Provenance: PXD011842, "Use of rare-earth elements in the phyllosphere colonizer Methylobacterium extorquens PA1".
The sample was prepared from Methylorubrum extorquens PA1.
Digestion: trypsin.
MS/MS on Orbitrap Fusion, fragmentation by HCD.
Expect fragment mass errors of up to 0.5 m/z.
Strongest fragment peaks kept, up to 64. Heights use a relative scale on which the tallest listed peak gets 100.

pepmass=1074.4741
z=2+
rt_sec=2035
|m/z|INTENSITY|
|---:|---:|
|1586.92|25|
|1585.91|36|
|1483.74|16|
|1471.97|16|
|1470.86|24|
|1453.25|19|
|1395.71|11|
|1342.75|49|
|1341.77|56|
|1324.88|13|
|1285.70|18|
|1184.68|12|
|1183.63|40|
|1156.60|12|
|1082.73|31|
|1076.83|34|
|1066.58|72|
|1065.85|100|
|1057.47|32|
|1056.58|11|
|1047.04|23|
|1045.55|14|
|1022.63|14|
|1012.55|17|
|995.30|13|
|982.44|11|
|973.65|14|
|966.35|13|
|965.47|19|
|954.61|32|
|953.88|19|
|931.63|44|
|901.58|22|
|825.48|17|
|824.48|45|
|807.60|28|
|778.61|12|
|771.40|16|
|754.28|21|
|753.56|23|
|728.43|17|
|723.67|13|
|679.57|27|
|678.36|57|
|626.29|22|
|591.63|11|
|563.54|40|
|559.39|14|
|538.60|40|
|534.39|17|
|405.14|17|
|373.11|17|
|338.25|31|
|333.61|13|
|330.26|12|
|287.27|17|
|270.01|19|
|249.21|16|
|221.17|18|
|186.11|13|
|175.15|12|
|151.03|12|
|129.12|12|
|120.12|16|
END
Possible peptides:
* GKTFEDEGTTEEASQAEYR - 99%
Formula: C89H134N24O38
Cleavages seen: 12 of 18
Protein match: Trigger factor (tig, A9W5F4)
Protein's organism: Methylorubrum extorquens
Precursor neutral mass: 2146.934 Da
Labelled peaks: 120.12 is imm(F), 175.15 is y1, 186.11 is b2, 287.27 is b3, 338.25 is y2, 538.60 is y4, 563.54 is b5, 678.36 is b6, 753.56 is y6, 807.60 is b7, 824.48 is y7, 825.48 is y7 isotope, 931.63 is y16++, 965.47 is b9, 966.35 is b9 isotope, 1065.85 is parent-H2O++, 1066.58 is b10, 1082.73 is y9, 1183.63 is y10, 1184.68 is y10 isotope, 1324.88 is b12, 1341.77 is y12, 1342.75 is y12 isotope, 1395.71 is b13, 1470.86 is y13, 1471.97 is y13 isotope, 1585.91 is y14, 1586.92 is y14 isotope